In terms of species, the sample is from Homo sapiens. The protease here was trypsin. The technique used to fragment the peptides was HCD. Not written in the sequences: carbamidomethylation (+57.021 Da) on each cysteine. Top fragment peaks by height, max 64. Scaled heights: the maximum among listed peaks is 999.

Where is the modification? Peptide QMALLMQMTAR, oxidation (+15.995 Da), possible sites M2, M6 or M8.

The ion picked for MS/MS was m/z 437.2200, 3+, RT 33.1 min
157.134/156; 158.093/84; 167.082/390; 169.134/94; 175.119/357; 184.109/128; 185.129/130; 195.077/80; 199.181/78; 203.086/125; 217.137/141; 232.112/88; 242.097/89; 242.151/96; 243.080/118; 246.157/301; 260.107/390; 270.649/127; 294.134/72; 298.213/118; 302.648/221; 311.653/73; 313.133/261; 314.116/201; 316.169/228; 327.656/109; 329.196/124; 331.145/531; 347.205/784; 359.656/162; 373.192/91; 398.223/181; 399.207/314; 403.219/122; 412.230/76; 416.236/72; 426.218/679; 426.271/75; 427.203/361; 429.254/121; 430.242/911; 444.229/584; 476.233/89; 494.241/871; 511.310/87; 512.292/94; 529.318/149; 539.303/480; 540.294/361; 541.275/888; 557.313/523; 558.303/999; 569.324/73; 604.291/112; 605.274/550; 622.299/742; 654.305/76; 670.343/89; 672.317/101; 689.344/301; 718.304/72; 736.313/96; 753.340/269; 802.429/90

A modification at M8 accounts for y5++ at 311.653, y4 at 494.241 and y5 at 622.299, whereas one at M6 does not. On the basis of b4 at 444.229, y4 at 494.241 and y5 at 622.299, the site that fits is M8, not M2. The position is M8, as in QMALLMQM(ox)TAR.

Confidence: almost certain, 99%
Fragment assignments:
y1: 175.119
y2: 246.157
y3: 347.205
y4: 494.241
y5: 622.299
y5++: 311.653
y6: 753.340
b2: 260.107
b3: 331.145
b4: 444.229
b5: 557.313
y1-NH3: 158.093
y3-H2O: 329.196
y4-CH4SO: 430.242
y4-H2O: 476.233
y5-CH4SO: 558.303
y5-H2O: 604.291
y5-NH3: 605.274
y5-H2O++: 302.648
y6-CH4SO: 689.344
y6-NH3: 736.313
y7-CH4SO: 802.429
b2-H2O: 242.097
b2-NH3: 243.080
b3-H2O: 313.133
b3-NH3: 314.116
b4-H2O: 426.218
b4-NH3: 427.203
b5-H2O: 539.303
b6-H2O: 670.343
a2: 232.112
a4: 416.236
a5: 529.318
int AL-CO: 157.134
int AL: 185.129
int MA: 203.086
int ALL: 298.213
int MAL: 316.169
int LMQ: 373.192
int MALL: 429.254